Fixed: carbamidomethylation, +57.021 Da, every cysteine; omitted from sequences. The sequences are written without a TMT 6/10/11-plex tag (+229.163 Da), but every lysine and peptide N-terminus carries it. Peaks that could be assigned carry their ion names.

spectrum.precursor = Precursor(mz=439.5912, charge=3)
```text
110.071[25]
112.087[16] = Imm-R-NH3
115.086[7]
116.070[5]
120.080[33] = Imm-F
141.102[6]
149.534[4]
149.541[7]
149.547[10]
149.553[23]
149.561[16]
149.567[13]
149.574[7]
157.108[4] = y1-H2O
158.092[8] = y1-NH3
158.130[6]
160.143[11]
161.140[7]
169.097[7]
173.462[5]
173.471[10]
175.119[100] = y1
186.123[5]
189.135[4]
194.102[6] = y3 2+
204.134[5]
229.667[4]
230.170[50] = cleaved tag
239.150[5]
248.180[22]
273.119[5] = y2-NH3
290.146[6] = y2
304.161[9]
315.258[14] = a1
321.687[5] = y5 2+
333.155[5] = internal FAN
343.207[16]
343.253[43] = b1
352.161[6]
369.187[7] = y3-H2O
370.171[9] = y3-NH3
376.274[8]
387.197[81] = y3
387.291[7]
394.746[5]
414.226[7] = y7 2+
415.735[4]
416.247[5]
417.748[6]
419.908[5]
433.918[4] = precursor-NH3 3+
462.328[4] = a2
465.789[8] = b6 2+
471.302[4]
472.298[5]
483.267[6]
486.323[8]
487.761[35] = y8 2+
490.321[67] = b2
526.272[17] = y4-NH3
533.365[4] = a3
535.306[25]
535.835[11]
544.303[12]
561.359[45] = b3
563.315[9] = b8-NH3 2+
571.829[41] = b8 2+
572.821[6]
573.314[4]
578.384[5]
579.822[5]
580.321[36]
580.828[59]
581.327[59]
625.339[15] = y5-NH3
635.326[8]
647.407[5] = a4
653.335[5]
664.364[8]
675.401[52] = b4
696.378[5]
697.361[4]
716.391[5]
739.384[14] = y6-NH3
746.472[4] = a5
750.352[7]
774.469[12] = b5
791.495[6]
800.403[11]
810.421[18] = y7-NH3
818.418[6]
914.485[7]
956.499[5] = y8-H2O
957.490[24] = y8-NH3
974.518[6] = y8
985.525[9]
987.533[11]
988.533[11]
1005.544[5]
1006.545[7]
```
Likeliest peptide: IFANVRPDR
Est. probability: 0.99
Mods: only the fixed ones | Chemical formula: C56[13C]4H98N17[15N]O15 | Monoisotopic mass: 1315.7564 Da | Species: Chaetomium thermophilum | Observed mass: 1315.752 Da | Order taken from the database: none

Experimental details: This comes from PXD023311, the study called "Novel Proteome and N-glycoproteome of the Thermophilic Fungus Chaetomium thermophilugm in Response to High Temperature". This sample is of Thermochaetoides thermophila origin. Digestion was done with trypsin. Acquired on Q Exactive Plus with HCD.